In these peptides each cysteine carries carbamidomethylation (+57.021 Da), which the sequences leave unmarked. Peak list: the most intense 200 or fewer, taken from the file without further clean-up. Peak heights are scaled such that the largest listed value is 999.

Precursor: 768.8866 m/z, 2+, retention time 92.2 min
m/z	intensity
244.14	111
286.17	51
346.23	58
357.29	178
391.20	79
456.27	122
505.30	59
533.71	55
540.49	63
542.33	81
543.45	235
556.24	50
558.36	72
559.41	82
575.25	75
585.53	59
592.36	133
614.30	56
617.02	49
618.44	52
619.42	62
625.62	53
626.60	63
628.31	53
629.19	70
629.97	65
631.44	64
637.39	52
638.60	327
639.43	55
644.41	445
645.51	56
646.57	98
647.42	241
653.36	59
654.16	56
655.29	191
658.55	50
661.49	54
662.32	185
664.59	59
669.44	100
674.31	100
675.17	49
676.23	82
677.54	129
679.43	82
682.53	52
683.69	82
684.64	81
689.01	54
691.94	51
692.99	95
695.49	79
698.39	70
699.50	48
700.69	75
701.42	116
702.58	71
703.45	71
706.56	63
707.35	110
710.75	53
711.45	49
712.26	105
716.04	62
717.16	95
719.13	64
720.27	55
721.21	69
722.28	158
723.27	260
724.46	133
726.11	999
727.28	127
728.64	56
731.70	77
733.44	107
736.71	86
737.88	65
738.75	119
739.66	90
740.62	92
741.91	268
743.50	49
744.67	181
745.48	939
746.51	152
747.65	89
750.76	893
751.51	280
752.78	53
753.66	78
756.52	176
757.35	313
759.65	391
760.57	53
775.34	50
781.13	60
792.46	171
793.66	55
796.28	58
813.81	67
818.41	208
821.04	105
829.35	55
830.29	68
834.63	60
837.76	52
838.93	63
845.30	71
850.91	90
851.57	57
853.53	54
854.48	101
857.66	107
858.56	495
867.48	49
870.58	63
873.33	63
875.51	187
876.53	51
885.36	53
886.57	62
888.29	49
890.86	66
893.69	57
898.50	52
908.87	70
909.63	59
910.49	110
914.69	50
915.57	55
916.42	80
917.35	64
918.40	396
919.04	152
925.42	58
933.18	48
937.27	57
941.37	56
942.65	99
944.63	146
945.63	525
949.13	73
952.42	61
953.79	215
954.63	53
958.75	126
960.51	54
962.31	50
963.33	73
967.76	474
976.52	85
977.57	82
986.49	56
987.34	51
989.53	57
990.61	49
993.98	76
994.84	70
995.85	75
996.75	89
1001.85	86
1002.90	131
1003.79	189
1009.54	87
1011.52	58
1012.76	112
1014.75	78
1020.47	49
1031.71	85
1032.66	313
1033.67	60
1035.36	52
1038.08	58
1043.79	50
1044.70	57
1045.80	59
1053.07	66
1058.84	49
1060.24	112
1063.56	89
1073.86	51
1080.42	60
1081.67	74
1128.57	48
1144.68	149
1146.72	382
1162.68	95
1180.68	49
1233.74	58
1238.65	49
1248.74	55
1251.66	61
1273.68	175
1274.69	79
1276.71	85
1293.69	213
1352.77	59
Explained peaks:
ion	m/z
y2	286.17
y3	357.29
y4	456.27
y5	543.45
y6	644.41
y7	745.48
y8	858.56
y9	945.63
y10	1032.66
y11	1146.72
y12	1293.69
y12++	647.42
y13++	740.62
b2	244.14
b3	391.20
b4	505.30
b5	592.36
b6	679.43
b7	792.46
b10	1081.67
b11	1180.68
b12	1251.66
b13	1352.77
y12-NH3	1276.71
y12-H2O++	638.60
b5-NH3	575.25
b6-NH3	662.32
b8-H2O	875.51
b9-H2O	976.52
b10-H2O	1063.56
b11-H2O	1162.68
b12-H2O	1233.74
parent-H2O++	759.65
y6 iso1	645.51
y7 iso1	746.51
y10 iso1	1033.67
Best candidate: GWFNSSITTSVATR(+10)
Confidence: very high
Modified residues: a heavy SILAC label on R14; Theoretical neutral mass: 1535.7608 Da; Share of listed intensity explained: 30%; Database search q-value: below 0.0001; Organism: Staphylococcus aureus; Neutral mass: 1535.759 Da

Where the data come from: The sample is from Staphylococcus aureus subsp. aureus str. Newman. Digest: trypsin. The method of fragmentation was CID. Fragment m/z values are accurate only to about 0.5.